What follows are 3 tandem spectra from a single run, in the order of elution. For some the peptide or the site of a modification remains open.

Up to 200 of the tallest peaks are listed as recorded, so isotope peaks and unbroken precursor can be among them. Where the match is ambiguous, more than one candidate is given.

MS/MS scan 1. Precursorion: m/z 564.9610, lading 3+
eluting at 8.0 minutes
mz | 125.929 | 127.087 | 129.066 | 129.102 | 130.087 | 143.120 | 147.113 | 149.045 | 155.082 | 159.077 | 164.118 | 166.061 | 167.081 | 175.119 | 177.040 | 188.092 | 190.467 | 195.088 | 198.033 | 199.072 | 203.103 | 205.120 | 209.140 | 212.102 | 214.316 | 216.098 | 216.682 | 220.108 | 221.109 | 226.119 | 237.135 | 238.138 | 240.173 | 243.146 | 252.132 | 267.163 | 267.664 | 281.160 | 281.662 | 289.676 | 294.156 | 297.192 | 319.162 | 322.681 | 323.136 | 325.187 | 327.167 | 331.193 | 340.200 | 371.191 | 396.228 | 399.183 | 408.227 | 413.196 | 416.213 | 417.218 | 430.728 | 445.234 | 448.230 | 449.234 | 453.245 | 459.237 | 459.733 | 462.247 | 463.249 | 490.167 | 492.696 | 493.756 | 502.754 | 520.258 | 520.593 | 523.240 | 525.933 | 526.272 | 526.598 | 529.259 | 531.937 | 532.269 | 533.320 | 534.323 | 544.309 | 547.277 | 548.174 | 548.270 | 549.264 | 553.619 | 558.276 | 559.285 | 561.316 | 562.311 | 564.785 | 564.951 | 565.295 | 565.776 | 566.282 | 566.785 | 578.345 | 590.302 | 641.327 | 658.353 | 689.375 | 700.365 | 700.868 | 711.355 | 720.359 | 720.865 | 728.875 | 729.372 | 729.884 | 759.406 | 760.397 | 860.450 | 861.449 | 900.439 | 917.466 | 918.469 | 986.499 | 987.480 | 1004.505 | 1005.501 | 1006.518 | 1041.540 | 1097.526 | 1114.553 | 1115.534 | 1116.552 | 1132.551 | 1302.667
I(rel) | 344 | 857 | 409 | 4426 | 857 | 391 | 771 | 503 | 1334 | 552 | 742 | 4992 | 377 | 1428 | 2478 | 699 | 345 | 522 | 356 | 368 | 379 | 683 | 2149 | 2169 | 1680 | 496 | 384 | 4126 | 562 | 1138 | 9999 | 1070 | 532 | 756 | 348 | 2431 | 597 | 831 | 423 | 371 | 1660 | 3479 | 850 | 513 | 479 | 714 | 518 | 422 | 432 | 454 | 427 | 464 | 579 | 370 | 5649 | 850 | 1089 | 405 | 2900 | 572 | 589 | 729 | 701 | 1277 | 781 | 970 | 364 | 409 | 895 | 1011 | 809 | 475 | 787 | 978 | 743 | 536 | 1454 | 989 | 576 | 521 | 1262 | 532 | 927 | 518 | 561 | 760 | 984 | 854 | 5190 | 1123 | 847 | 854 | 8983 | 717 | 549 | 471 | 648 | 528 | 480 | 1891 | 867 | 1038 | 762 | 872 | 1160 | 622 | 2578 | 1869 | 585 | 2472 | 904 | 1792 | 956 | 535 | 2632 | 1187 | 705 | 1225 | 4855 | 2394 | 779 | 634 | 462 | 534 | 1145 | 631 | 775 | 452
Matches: no confident match
Neutral mass: 1691.861 Da

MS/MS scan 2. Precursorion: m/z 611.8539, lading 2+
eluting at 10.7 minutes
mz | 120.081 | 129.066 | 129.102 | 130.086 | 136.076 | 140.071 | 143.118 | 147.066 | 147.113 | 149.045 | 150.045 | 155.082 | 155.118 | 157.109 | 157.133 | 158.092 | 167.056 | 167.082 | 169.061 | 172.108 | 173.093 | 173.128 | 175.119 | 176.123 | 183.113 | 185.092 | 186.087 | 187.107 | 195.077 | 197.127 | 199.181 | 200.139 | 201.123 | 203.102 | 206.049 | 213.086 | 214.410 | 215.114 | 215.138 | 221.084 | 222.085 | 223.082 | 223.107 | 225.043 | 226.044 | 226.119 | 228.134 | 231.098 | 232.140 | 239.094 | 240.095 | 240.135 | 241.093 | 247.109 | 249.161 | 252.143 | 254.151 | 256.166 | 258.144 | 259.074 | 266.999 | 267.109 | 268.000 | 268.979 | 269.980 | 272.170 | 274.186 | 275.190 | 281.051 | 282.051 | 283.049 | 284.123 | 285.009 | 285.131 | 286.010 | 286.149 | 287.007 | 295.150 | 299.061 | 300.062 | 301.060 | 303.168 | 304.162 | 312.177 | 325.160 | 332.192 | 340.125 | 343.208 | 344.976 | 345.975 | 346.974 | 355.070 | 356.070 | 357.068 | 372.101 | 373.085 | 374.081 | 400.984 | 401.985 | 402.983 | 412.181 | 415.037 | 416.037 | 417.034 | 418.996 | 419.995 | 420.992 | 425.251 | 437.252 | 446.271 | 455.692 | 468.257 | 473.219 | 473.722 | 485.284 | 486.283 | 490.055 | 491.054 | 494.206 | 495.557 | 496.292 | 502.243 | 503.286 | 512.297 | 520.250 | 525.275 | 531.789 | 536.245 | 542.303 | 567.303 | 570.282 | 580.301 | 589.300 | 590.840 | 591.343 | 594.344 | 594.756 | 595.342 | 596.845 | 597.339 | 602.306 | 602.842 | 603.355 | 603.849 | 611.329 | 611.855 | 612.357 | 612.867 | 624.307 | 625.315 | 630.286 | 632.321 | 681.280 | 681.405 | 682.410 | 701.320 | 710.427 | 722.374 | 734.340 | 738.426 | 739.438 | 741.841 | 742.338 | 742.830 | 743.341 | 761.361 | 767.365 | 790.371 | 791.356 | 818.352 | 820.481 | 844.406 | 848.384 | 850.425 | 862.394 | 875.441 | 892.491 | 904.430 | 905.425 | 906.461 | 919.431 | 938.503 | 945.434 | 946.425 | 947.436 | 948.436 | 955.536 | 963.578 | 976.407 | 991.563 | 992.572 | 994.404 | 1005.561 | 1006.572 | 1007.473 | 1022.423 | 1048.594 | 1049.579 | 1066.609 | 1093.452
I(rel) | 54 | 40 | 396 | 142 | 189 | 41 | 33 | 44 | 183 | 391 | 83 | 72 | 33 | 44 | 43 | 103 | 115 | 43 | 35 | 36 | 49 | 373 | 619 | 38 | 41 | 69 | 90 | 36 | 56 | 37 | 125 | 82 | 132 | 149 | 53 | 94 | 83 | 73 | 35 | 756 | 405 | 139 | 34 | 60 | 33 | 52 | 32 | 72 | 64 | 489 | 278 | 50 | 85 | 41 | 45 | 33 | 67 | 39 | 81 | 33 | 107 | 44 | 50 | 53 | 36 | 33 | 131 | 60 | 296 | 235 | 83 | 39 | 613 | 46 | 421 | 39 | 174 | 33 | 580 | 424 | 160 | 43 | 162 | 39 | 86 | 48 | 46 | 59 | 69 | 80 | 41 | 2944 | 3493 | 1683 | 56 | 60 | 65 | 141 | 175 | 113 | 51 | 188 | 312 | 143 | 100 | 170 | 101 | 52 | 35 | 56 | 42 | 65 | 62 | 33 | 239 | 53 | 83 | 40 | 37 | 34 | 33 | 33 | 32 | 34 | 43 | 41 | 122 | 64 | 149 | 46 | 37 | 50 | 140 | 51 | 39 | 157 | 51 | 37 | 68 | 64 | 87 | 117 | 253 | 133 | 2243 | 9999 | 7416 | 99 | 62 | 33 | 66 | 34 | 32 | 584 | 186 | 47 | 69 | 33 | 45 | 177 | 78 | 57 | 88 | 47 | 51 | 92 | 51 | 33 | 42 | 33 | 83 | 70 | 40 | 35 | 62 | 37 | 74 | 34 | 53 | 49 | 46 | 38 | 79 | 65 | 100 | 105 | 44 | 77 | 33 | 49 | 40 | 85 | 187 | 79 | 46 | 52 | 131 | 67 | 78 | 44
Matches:
- SIGQRPVPGVGR (fairly confident)
Mass error: -0.8 ppm
Share of listed intensity explained: 45%
Taxon: Mus musculus
Neutral mass: 1221.693 Da
Assignments: 175.12 [y1+], 232.14 [y2+], 485.28 [y5+], 681.41 [y7+], 201.12 [b2+], 258.14 [b3+], 542.30 [b5+], 738.43 [b7+], 991.56 [b10+], 496.29 [b10++], 1048.59 [b11+], 157.11 [y1-H2O+], 158.09 [y1-NH3+], 215.11 [y2-NH3+], 468.26 [y5-NH3+], 820.48 [y8-NH3+], 1005.56 [y10-NH3+], 503.29 [y10-NH3++], 183.11 [b2-H2O+], 240.14 [b3-H2O+], 525.28 [b5-NH3+], 173.13 [a2+], 710.43 [a7+], 963.58 [a10+], 611.86 [precursor++], 176.12 [y1+ iso1], 486.28 [y5+ iso1], 612.36 [precursor++ iso1], 682.41 [y7+ iso1], 992.57 [b10+ iso1], 1006.57 [y10-NH3+ iso1]

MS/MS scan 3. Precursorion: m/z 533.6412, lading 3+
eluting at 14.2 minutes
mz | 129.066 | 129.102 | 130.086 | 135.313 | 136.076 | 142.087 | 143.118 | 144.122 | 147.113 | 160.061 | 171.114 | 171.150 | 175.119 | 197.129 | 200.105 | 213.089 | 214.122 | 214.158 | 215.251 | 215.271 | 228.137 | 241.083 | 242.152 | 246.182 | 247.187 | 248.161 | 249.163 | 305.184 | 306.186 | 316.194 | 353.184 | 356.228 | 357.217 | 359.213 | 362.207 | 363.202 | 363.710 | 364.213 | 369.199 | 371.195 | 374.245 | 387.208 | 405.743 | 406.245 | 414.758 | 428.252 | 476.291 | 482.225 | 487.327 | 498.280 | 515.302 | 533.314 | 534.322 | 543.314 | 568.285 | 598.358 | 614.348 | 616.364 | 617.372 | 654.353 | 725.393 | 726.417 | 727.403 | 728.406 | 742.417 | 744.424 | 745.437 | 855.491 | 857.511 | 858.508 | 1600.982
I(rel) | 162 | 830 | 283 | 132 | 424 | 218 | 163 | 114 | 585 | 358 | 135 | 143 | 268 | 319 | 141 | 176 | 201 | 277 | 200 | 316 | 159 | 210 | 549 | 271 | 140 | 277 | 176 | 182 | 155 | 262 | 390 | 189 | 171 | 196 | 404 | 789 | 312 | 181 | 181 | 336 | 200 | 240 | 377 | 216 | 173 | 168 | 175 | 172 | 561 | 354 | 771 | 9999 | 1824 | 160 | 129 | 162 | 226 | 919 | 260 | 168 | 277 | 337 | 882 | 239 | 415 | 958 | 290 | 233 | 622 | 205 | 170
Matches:
- KK[Carboxymethyl]VEAQLQELQVK (tentative)
- K[Carboxymethyl]KVEAQLQELQVK (doubtful)
Too few site-determining ions to place the modification firmly.
Neutral mass: 1597.902 Da
Assignments (best match): 147.11 [y1+], 246.18 [y2+], 374.25 [y3+], 487.33 [y4+], 616.36 [y5+], 744.42 [y6+], 857.51 [y7+], 543.31 [b4+], 614.35 [b5+], 742.42 [b6+], 855.49 [b7+], 428.25 [b7++], 129.10 [y1-H2O+], 130.09 [y1-NH3+], 356.23 [y3-H2O+], 357.22 [y3-NH3+], 598.36 [y5-H2O+], 726.42 [y6-H2O+], 727.40 [y6-NH3+], 363.71 [y6-H2O++], 725.39 [b6-NH3+], 363.20 [b6-NH3++], 200.11 [int. AQ], 242.15 [int. QL], 353.18 [int. LQE-H2O], 371.20 [int. LQE], 364.21 [y6-H2O++ iso1], 617.37 [y5+ iso1], 728.41 [y6-NH3+ iso1], 858.51 [y7+ iso1]

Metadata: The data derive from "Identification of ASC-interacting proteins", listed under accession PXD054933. Species: Mus musculus. Immunoprecipitation-mass spectrometry with an anti-ASC antibody was used to find proteins that interact with ASC during NLRP3 inflammasome stimulation. Wild-type and Asc knockout mouse bone marrow-derived macrophages were stimulated with LPS and ATP. The knockout IP serves as the background control. The sample: material: bone marrow-derived macrophages; genotype: wild type; treatment: LPS plus ATP; dose: LPS 500 ng/mL, ATP 5 mM; extract: anti-ASC immunoprecipitation. The sample was digested using trypsin. Spectra from Q Exactive HF, fragmentation method HCD.